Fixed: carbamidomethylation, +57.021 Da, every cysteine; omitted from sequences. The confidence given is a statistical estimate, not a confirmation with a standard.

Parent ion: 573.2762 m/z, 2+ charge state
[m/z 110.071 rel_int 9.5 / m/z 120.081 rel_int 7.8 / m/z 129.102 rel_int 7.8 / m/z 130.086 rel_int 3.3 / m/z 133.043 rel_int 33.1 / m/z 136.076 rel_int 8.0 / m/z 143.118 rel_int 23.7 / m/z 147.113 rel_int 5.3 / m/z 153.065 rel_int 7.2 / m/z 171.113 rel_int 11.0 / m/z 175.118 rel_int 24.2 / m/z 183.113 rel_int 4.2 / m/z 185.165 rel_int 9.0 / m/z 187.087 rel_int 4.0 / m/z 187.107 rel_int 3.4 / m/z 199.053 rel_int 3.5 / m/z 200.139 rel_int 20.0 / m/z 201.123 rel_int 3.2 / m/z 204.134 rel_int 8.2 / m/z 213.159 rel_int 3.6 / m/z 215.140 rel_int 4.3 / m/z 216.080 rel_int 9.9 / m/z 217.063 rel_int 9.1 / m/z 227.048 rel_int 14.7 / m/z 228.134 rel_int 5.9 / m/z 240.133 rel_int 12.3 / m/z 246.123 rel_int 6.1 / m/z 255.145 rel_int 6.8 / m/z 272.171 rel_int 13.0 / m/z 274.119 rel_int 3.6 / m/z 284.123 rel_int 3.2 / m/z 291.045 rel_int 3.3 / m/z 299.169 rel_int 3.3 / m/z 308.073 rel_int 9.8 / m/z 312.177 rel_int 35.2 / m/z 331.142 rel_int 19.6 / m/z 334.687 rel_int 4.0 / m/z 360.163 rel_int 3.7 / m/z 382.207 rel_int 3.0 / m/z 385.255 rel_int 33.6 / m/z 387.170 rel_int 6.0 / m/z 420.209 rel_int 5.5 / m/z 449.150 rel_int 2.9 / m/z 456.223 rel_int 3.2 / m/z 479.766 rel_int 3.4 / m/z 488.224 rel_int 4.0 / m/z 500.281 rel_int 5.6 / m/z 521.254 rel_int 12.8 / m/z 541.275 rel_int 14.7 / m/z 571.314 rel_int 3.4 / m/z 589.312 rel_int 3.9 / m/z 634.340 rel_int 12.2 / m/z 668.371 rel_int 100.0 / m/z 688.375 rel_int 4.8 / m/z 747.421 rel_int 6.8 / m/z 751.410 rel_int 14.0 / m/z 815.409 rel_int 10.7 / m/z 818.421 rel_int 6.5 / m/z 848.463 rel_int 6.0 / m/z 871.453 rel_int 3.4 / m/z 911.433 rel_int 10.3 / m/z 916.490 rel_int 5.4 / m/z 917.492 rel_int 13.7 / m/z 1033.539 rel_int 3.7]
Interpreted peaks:
m/z 175.118: y1
m/z 272.171: y2
m/z 385.255: y3
m/z 500.281: y4
m/z 571.314: y5
m/z 668.371: y6
m/z 334.687: y6²⁺
m/z 815.409: y7
m/z 488.224: y8²⁺
m/z 171.113: b2
m/z 331.142: b3
m/z 255.145: y2-NH3
m/z 751.410: y7-CH4SO
m/z 911.433: y8-CH4SO
m/z 456.223: y8-CH4SO²⁺
m/z 143.118: a2
m/z 541.275: precursor-CH4SO²⁺
m/z 284.123: internal PAD
m/z 133.043: immonium C(cam)
Best match: GLCM(+15.99)PADLPR
Confidence: 0.99
Elemental formula: C47H80N14O15S2; Intensity explained: 51%; Stretches of unproven order: G1-L2

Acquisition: Proteins were proteolysed with trypsin. Fragment spectra were generated by HCD and measured on Q Exactive.